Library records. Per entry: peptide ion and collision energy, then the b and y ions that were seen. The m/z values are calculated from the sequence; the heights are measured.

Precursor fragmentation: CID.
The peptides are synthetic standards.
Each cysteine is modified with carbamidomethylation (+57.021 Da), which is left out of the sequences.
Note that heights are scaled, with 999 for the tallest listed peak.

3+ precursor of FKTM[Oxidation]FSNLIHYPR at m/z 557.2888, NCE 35
pk 175.119 39 = y1
pk 189.113 3 = b3++
pk 218.121 9 = y3++
pk 272.172 96 = y2
pk 276.171 186 = b2
pk 286.651 178 = y4++
pk 336.165 8 = b5++
pk 343.193 57 = y5++
pk 377.218 24 = b3
pk 435.235 244 = y3
pk 456.756 40 = y7++
pk 493.244 103 = b8++
pk 500.272 62 = y8++
pk 524.254 86 = b4
pk 549.786 36 = b9++
pk 572.294 607 = y4
pk 618.316 104 = b10++
pk 647.324 133 = y10++
pk 671.322 23 = b5
pk 685.378 142 = y5
pk 697.848 999 = y11++
pk 699.847 48 = b11++
pk 748.374 11 = b12++
pk 758.354 47 = b6
pk 761.895 12 = y12++
pk 798.462 20 = y6
pk 872.397 48 = b7
pk 912.505 31 = y7
pk 985.481 126 = b8
pk 999.537 20 = y8
pk 1098.565 56 = b9
pk 1146.605 15 = y9
pk 1235.624 1 = b10

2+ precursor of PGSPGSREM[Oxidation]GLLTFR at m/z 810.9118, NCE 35
pk 242.114 54 = b3
pk 320.164 4 = b7++
pk 322.187 216 = y2
pk 339.166 29 = b4
pk 384.685 25 = b8++
pk 396.188 23 = b5
pk 423.235 201 = y3
pk 427.234 26 = y7++
pk 458.203 38 = b9++
pk 483.220 37 = b6
pk 491.755 33 = y8++
pk 536.319 224 = y4
pk 543.256 55 = b11++
pk 569.805 68 = y9++
pk 599.798 61 = b12++
pk 613.322 82 = y10++
pk 639.321 284 = b7
pk 641.832 384 = y11++
pk 649.403 377 = y5
pk 650.322 470 = b13++
pk 690.359 340 = y12++
pk 706.425 439 = y6
pk 733.875 370 = y13++
pk 762.385 522 = y14++
pk 768.363 999 = b8
pk 853.460 443 = y7
pk 915.399 165 = b9
pk 972.420 58 = b10
pk 982.503 188 = y8
pk 1085.504 259 = b11
pk 1138.604 18 = y9
pk 1198.589 283 = b12
pk 1225.636 26 = y10
pk 1282.657 57 = y11
pk 1299.636 184 = b13
pk 1379.710 17 = y12
pk 1446.705 285 = b14
pk 1466.742 40 = y13
pk 1523.763 5 = y14

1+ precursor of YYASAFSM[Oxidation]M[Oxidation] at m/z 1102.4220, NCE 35
pk 313.089 68 = y2
pk 327.134 12 = b2
pk 398.171 39 = b3
pk 400.121 550 = y3
pk 485.203 29 = b4
pk 547.189 999 = y4
pk 556.240 64 = b5
pk 618.226 397 = y5
pk 703.309 413 = b6
pk 705.258 740 = y6
pk 776.295 730 = y7
pk 790.341 221 = b7
pk 937.376 475 = b8
pk 939.359 46 = y8

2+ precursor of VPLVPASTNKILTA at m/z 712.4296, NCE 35
pk 304.187 11 = y3
pk 310.213 258 = b3
pk 409.281 324 = b4
pk 417.271 2 = y4
pk 424.248 2 = y8++
pk 504.298 6 = b10++
pk 506.334 5 = b5
pk 508.293 42 = y10++
pk 545.366 11 = y5
pk 557.827 16 = y11++
pk 560.840 56 = b11++
pk 577.371 31 = b6
pk 614.369 4 = y12++
pk 617.382 52 = b12++
pk 659.409 55 = y6
pk 662.895 71 = y13++
pk 664.403 22 = b7
pk 667.906 89 = b13++
pk 760.456 11 = y7
pk 765.451 14 = b8
pk 847.488 31 = y8
pk 879.493 13 = b9
pk 918.525 18 = y9
pk 1007.588 36 = b10
pk 1015.578 999 = y10
pk 1114.647 41 = y11
pk 1120.672 75 = b11
pk 1227.731 20 = y12
pk 1233.757 94 = b12
pk 1324.783 1 = y13

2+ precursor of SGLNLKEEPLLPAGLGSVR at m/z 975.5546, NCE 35
pk 274.187 1 = y2
pk 361.219 6 = y3
pk 372.188 24 = b4
pk 418.241 29 = y4
pk 435.264 5 = y9++
pk 485.272 100 = b5
pk 531.325 13 = y5
pk 540.332 6 = y11++
pk 541.298 6 = b10++
pk 588.346 44 = y6
pk 613.367 41 = b6
pk 646.366 11 = b12++
pk 659.383 24 = y7
pk 669.375 5 = y13++
pk 710.396 45 = b14++
pk 733.422 80 = y14++
pk 742.409 139 = b7
pk 756.436 745 = y8
pk 789.964 61 = y15++
pk 795.448 15 = b16++
pk 838.965 22 = b17++
pk 846.986 67 = y16++
pk 869.520 157 = y9
pk 871.452 318 = b8
pk 888.499 20 = b18++
pk 903.528 63 = y17++
pk 982.604 26 = y10
pk 1079.657 999 = y11
pk 1081.589 88 = b10
pk 1194.673 412 = b11
pk 1208.700 380 = y12
pk 1291.726 15 = b12
pk 1337.742 554 = y13
pk 1362.763 33 = b13
pk 1419.784 17 = b14
pk 1465.837 203 = y14
pk 1532.868 46 = b15
pk 1578.921 21 = y15
pk 1589.890 14 = b16
pk 1775.990 45 = b18

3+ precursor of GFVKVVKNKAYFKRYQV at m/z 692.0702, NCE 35
pk 205.097 20 = b2
pk 246.145 10 = y2
pk 283.158 4 = y4++
pk 304.166 65 = b3
pk 379.750 9 = b7++
pk 409.208 14 = y3
pk 420.740 14 = y6++
pk 432.261 21 = b4
pk 500.819 180 = b9++
pk 502.272 98 = y7++
pk 531.329 176 = b5
pk 536.337 117 = b10++
pk 537.790 118 = y8++
pk 565.309 75 = y4
pk 601.838 96 = y9++
pk 617.869 236 = b11++
pk 630.397 105 = b6
pk 722.907 121 = y11++
pk 755.451 93 = b13++
pk 758.492 39 = b7
pk 772.441 716 = y12++
pk 821.975 999 = y13++
pk 833.501 43 = b14++
pk 840.473 210 = y6
pk 872.535 15 = b8
pk 886.023 700 = y14++
pk 915.033 44 = b15++
pk 935.557 188 = y15++
pk 1000.630 36 = b9
pk 1003.536 239 = y7
pk 1009.091 6 = y16++
pk 1071.667 14 = b10
pk 1074.573 151 = y8
pk 1202.668 12 = y9
pk 1234.731 10 = b11
pk 1316.711 4 = y10
pk 1381.799 1 = b12

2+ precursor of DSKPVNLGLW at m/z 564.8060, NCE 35
pk 203.066 23 = b2
pk 205.097 563 = y1
pk 264.145 2 = b5++
pk 318.181 95 = y2
pk 321.166 4 = b6++
pk 331.161 114 = b3
pk 375.203 445 = y3
pk 406.219 34 = b8++
pk 428.214 21 = b4
pk 462.761 150 = b9++
pk 463.777 126 = y8++
pk 488.287 115 = y4
pk 507.293 73 = y9++
pk 527.282 159 = b5
pk 602.330 153 = y5
pk 641.325 104 = b6
pk 701.398 30 = y6
pk 754.409 999 = b7
pk 798.451 762 = y7
pk 811.431 142 = b8
pk 924.515 922 = b9
pk 926.546 179 = y8
pk 1013.578 2 = y9

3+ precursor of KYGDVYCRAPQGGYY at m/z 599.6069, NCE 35
pk 175.097 1 = b3++
pk 182.081 43 = y1
pk 282.145 1 = b5++
pk 292.166 2 = b2
pk 345.145 36 = y2
pk 363.676 3 = b6++
pk 402.166 9 = y3
pk 443.692 6 = b7++
pk 456.222 4 = y8++
pk 459.187 37 = y4
pk 464.214 3 = b4
pk 521.742 59 = b8++
pk 536.237 14 = y9++
pk 557.261 65 = b9++
pk 563.282 13 = b5
pk 587.246 3 = y5
pk 605.787 5 = b10++
pk 617.769 5 = y10++
pk 667.303 6 = y11++
pk 669.817 183 = b11++
pk 684.299 49 = y6
pk 698.327 60 = b12++
pk 726.838 266 = b13++
pk 753.328 7 = y13++
pk 755.336 26 = y7
pk 808.370 999 = b14++
pk 834.859 15 = y14++
pk 886.376 2 = b7
pk 911.437 7 = y8
pk 1042.477 1 = b8
pk 1071.468 10 = y9
pk 1113.515 1 = b9
pk 1210.567 1 = b10
pk 1234.531 1 = y10

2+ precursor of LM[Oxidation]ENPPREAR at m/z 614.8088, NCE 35
pk 175.119 36 = y1
pk 246.156 999 = y2
pk 261.127 55 = b2
pk 363.206 151 = y6++
pk 375.199 40 = y3
pk 390.169 51 = b3
pk 420.228 883 = y7++
pk 427.713 18 = b7++
pk 484.749 138 = y8++
pk 492.234 130 = b8++
pk 504.212 91 = b4
pk 527.753 48 = b9++
pk 531.300 16 = y4
pk 558.267 161 = y9++
pk 601.265 104 = b5
pk 628.353 36 = y5
pk 698.318 21 = b6
pk 725.405 155 = y6
pk 839.448 38 = y7
pk 854.419 32 = b7
pk 968.491 38 = y8
pk 983.461 903 = b8
pk 1054.499 169 = b9

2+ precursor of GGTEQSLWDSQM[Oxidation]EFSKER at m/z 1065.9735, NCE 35
pk 304.162 17 = y2
pk 345.140 4 = b4
pk 432.257 63 = y3
pk 473.199 30 = b5
pk 519.289 160 = y4
pk 560.231 31 = b6
pk 579.266 13 = y9++
pk 636.780 10 = y10++
pk 666.357 216 = y5
pk 673.315 111 = b7
pk 729.820 18 = y11++
pk 786.362 45 = y12++
pk 795.400 174 = y6
pk 829.878 161 = y13++
pk 859.394 108 = b8
pk 893.907 85 = y14++
pk 914.396 12 = b16++
pk 942.435 117 = y7
pk 958.428 82 = y15++
pk 974.421 351 = b9
pk 978.918 6 = b17++
pk 1008.952 37 = y16++
pk 1037.463 31 = y17++
pk 1070.494 11 = y8
pk 1157.526 999 = y9
pk 1189.512 26 = b11
pk 1272.552 587 = y10
pk 1336.547 23 = b12
pk 1458.632 543 = y11
pk 1465.590 24 = b13
pk 1571.716 119 = y12
pk 1612.658 42 = b14
pk 1658.748 127 = y13
pk 1699.690 7 = b15
pk 1786.807 5 = y14
pk 1827.785 22 = b16
pk 1915.849 1 = y15
pk 1956.828 61 = b17